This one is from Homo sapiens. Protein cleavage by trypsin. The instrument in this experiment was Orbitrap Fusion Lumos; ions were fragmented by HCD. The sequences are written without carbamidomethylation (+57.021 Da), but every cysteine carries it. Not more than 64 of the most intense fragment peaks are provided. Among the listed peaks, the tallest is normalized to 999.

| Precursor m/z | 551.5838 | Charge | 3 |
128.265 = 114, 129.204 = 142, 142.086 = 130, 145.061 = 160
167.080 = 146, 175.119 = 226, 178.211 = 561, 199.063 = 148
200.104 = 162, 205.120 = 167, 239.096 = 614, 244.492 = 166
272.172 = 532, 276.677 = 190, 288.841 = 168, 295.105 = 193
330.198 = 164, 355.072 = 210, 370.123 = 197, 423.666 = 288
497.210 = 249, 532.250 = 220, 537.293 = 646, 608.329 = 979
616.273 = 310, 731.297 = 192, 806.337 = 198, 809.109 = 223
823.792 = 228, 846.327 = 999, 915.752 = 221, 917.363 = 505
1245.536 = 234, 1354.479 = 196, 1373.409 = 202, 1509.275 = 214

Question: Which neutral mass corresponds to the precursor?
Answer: That works out to 1651.730 Da: (m/z − 1.00728) × 3.

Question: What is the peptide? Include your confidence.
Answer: ARGSEDDDAQAQHPR (0.99)

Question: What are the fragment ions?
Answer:
| m/z | ion |
|---|---|
| 175.119 | y1 |
| 272.172 | y2 |
| 205.120 | y3(2+) |
| 537.293 | y4 |
| 608.329 | y5 |
| 616.273 | b6 |
| 731.297 | b7 |
| 846.327 | b8 |
| 423.666 | b8(2+) |
| 917.363 | b9 |
| 145.061 | GS internal |
| 200.104 | AQ internal |

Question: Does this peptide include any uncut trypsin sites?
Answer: Cleavage did not occur after R2; the total is 1.

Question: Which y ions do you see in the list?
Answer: y1, y2, y3, y4 and y5.